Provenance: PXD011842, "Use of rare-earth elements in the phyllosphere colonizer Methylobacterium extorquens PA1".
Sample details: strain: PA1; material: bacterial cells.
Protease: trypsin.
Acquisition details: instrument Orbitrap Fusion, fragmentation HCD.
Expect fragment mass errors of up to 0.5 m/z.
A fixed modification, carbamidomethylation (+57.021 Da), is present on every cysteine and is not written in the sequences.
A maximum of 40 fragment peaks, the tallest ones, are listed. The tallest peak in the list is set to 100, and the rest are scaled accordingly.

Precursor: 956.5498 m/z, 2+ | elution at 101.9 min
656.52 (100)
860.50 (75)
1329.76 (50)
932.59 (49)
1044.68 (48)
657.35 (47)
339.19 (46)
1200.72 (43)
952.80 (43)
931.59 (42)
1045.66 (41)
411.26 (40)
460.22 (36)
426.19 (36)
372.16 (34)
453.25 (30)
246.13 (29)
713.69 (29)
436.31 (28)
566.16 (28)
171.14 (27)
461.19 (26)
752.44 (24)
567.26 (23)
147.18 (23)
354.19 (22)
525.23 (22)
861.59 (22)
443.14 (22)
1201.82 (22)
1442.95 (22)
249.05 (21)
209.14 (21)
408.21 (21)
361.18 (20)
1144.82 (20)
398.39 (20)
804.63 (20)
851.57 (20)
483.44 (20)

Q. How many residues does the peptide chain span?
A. 20 residues long.

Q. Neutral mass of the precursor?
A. 1911.085 Da. Working: subtract the proton mass 1.00728 from the m/z, then multiply by 2.

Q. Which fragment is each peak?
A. 147.18 y1 +K | 246.13 y2 +V | 361.18 y3 +D | 460.22 y4 +V | 656.52 y6 +PV | 860.50 y8 +GF | 931.59 y9 +A | 1044.68 y10 +L | 1200.72 y12 +GV | 171.14 b2 +GL | 372.16 b4 +NS | 354.19 b4-H2O | 453.25 b5-H2O | 752.44 b9-NH3 | 851.57 b10-NH3 | 443.14 a5 or y4-NH3 | 657.35 y6 M+1 | 861.59 y8 M+1 | 1045.66 y10 M+1 | 1201.82 y12 M+1

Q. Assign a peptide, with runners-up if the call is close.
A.
#1 GLNSVLGAGVLAGFPVVDVK	confident, 99%

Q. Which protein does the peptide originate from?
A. Elongation factor G (fusA, A9W4P8), residues 544 to 563.

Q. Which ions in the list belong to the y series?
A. y1, y2, y3, y4, y6, y8, y9, y10 and y12.

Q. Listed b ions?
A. b2 and b4.

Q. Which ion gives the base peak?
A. m/z 656.52 is y6: the last 6 residues (PVVDVK), charge 1+.